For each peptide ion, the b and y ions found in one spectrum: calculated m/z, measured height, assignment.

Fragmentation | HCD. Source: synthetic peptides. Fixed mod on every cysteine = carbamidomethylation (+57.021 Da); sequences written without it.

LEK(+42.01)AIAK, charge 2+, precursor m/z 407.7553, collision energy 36
- 147.113 <100> y1
- 218.150 <74> y2
- 243.134 <6> b2
- 331.234 <36> y3
- 402.271 <44> y4
- 413.239 <28> b3
- 484.277 <19> b4
- 572.377 <50> y5
- 701.419 <45> y6

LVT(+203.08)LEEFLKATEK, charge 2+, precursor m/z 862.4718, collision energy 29
- 147.113 <25> y1
- 213.160 <79> b2
- 276.155 <16> y2
- 377.203 <27> y3
- 448.240 <43> y4
- 547.790 <12> y9^2
- 576.335 <60> y5
- 604.332 <36> y10^2
- 689.419 <28> y6
- 836.488 <48> y7
- 965.530 <77> y8
- 1094.573 <100> y9
- 1207.657 <47> y10

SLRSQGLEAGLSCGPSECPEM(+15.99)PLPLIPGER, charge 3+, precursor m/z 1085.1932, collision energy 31
- 175.119 <9> y1
- 357.224 <3> b3
- 361.183 <3> y3
- 391.232 <3> y7^2
- 444.257 <1> b4
- 458.236 <100> y4
- 571.320 <10> y5
- 572.315 <7> b5
- 629.337 <2> b6
- 682.866 <3> y12^2
- 684.404 <2> y6
- 742.421 <7> b7
- 762.881 <2> y13^2
- 781.457 <50> y7
- 871.463 <14> b8
- 894.541 <2> y8
- 942.500 <8> b9
- 991.594 <34> y9
- 999.522 <5> b10
- 1058.475 <2> b20^2
- 1112.606 <12> b11
- 1131.993 <2> b21^2
- 1138.629 <4> y10
- 1192.058 <1> y22^2
- 1199.638 <7> b12
- 1359.669 <5> b13
- 1364.724 <9> y12
- 1416.690 <7> b14
- 1524.755 <2> y13
- 1729.817 <4> b17
- 1889.848 <3> b18

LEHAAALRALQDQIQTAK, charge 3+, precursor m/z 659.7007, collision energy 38
- 147.113 <96> y1
- 218.150 <79> y2
- 243.134 <16> b2
- 319.198 <79> y3
- 380.193 <100> b3
- 431.748 <2> b8^2
- 447.256 <31> y4
- 451.230 <24> b4
- 467.267 <10> b9^2
- 522.267 <12> b5
- 523.809 <9> b10^2
- 560.340 <11> y5
- 587.838 <12> b11^2
- 593.304 <16> b6
- 636.357 <11> y11^2
- 645.352 <43> b12^2
- 688.399 <14> y6
- 709.381 <41> b13^2
- 728.418 <16> y13^2
- 763.936 <50> y14^2
- 765.923 <4> b14^2
- 799.455 <80> y15^2
- 803.426 <16> y7
- 867.984 <14> y16^2
- 931.484 <10> y8
- 932.505 <10> y17^2
- 933.526 <11> b9
- 1046.611 <4> b10
- 1115.605 <4> y10
- 1289.696 <18> b12
- 1417.755 <9> b13

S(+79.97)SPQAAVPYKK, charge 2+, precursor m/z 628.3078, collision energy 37
- 147.113 <15> y1
- 275.208 <25> y2
- 438.271 <7> y3
- 452.766 <1> y8^2
- 501.293 <30> y9^2
- 535.324 <100> y4
- 544.809 <2> y10^2
- 634.392 <14> y5
- 705.429 <22> y6
- 776.466 <43> y7
- 904.525 <33> y8
- 1001.578 <7> y9

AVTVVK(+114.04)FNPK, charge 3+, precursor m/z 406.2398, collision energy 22
- 171.113 <49> b2
- 244.166 <22> y2
- 272.160 <7> b3
- 358.208 <10> y3
- 371.229 <4> b4
- 374.211 <17> y5^2
- 423.745 <72> y6^2
- 473.279 <24> y7^2
- 505.277 <29> y4
- 523.803 <100> y8^2
- 573.338 <8> y9^2
- 747.415 <34> y5
- 846.483 <72> y6
- 945.552 <4> y7

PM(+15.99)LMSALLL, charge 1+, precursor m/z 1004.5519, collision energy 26
- 245.095 <30> b2
- 358.180 <58> b3
- 489.220 <60> b4
- 576.252 <20> b5
- 647.289 <58> b6
- 760.373 <100> b7
- 873.457 <74> b8

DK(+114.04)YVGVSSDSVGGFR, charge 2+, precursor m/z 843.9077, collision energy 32
- 175.119 <5> y1
- 358.172 <14> b2
- 379.209 <2> y3
- 436.230 <7> y4
- 521.235 <27> b3
- 535.299 <3> y5
- 620.304 <9> b4
- 622.331 <25> y6
- 677.325 <3> b5
- 737.358 <4> y7
- 776.394 <3> b6
- 824.390 <9> y8
- 911.422 <47> y9
- 1010.490 <14> y10
- 1067.512 <100> y11
- 1166.580 <49> y12
- 1329.643 <40> y13

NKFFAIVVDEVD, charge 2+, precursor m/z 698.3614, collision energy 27
- 134.045 <13> y1
- 233.113 <54> y2
- 243.145 <13> b2
- 362.156 <7> y3
- 390.214 <6> b3
- 410.739 <23> b7^2
- 460.274 <15> b8^2
- 477.183 <11> y4
- 517.787 <19> b9^2
- 537.282 <22> b4
- 576.251 <15> y5
- 582.308 <17> b10^2
- 608.319 <27> b5
- 675.320 <24> y6
- 721.403 <96> b6
- 788.404 <5> y7
- 820.472 <84> b7
- 919.540 <46> b8
- 1034.567 <32> b9
- 1163.609 <100> b10

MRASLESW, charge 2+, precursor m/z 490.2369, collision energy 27
- 205.097 <59> y1
- 288.149 <3> b2
- 292.129 <65> y2
- 344.676 <2> b6^2
- 388.192 <2> b7^2
- 421.172 <1> y3
- 446.218 <5> b4
- 559.302 <22> b5
- 688.345 <100> b6
- 775.377 <78> b7

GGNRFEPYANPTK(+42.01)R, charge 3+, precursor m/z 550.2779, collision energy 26
- 175.119 <2> y1
- 272.166 <38> y4^2
- 329.188 <9> y5^2
- 331.156 <4> b6^2
- 345.224 <3> y2
- 364.706 <1> y6^2
- 379.683 <25> b7^2
- 385.194 <2> b4
- 446.272 <8> y3
- 461.214 <24> b8^2
- 494.764 <14> y8^2
- 496.733 <38> b9^2
- 532.263 <4> b5
- 543.325 <100> y4
- 553.754 <13> b10^2
- 657.368 <41> y5
- 661.305 <38> b6
- 728.405 <26> y6
- 758.358 <4> b7
- 767.892 <3> y12^2
- 891.468 <4> y7
- 921.421 <20> b8
- 988.521 <3> y8
- 992.458 <22> b9
- 1106.501 <11> b10

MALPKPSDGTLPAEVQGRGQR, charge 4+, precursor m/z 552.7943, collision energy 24
- 203.085 <13> b2
- 316.169 <7> b3
- 366.532 <25> y10^3
- 400.728 <1> y7^2
- 404.227 <3> y11^3
- 465.249 <2> y8^2
- 499.752 <2> b10^2
- 500.768 <5> y9^2
- 549.294 <100> y10^2
- 556.294 <1> b11^2
- 556.620 <3> y16^3
- 599.318 <4> y17^3
- 605.836 <6> y11^2
- 631.669 <30> y18^3
- 669.364 <23> y19^3
- 684.871 <3> y13^2
- 693.043 <21> y20^3
- 834.427 <19> y16^2
- 998.498 <11> b10
- 1111.582 <3> b11

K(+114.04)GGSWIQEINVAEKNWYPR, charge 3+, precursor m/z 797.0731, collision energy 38
- 175.119 <26> y1
- 272.172 <60> y2
- 300.167 <18> b2
- 372.195 <11> b6^2
- 432.230 <5> y6^2
- 435.235 <25> y3
- 444.220 <16> b4
- 500.746 <6> b8^2
- 532.270 <5> y8^2
- 557.288 <7> b9^2
- 581.804 <6> y9^2
- 621.314 <35> y4
- 630.299 <43> b5
- 735.357 <52> y5
- 743.383 <36> b6
- 863.452 <40> y6
- 871.442 <14> b7
- 880.460 <6> y14^2
- 992.495 <50> y7
- 1000.485 <23> b8
- 1063.532 <100> y8
- 1162.600 <37> y9
- 1276.643 <67> y10
- 1389.727 <26> y11
- 1518.770 <14> y12
- 1646.828 <9> y13